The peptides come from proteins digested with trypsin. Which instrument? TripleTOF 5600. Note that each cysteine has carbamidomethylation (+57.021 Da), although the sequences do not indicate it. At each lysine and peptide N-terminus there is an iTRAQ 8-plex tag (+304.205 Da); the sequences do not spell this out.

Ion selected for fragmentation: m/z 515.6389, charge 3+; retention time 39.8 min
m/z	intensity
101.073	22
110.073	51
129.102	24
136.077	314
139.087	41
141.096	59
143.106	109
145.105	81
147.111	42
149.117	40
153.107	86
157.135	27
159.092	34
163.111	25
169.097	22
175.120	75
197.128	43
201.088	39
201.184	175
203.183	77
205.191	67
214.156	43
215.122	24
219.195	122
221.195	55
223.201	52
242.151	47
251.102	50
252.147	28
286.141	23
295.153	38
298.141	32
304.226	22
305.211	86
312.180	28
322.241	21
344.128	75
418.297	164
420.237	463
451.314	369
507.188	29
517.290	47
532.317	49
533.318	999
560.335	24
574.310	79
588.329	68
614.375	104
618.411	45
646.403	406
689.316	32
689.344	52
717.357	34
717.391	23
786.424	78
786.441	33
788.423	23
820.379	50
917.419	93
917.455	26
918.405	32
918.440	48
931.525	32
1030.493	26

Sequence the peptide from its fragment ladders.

Precursor m/z = 515.6389, charge = 3+, neutral mass = 1543.895 Da.

We read the y series from the C-terminus, starting from water plus a proton (19.018):
y1 451.314: +432.296 = K(+304.21)
y2 614.375: +163.061 = Y
y4 786.424: +172.049 = a gap consistent with D + G
MH+ exceeds the last y ion by 758.48, corresponding to a gap (residues unknown)

In the b series, reading runs from the N-terminus and begins at a proton (1.007):
b1 418.297: +417.290 = L/I with the terminal +304.21
b2 533.318: +115.021 = D
b3 646.403: +113.085 = L/I
b 931.525: +285.122 = a gap (residues unknown)
MH+ - H2O - last b ion: 595.37 = a gap consistent with K(+304.21) + Y

From b 646.403, y 786.424 and the neutral mass: 113.08 = L/I

The steps fix LDLL[gap 172.049]YK, where a mass stands for residues that they leave open. I and L are not distinguished.

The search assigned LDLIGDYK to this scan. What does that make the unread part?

GD weighs 172.048, for the gap of 172.049.
Total: 1543.907 Da calculated, 1543.895 Da from the precursor.

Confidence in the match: 0.99
Explained peaks:
451.314 → y1
614.375 → y2
786.424 → y4
418.297 → b1
533.318 → b2
646.403 → b3
931.525 → b6
618.411 → a3
136.077 → imm(Y)
305.211 → whole tag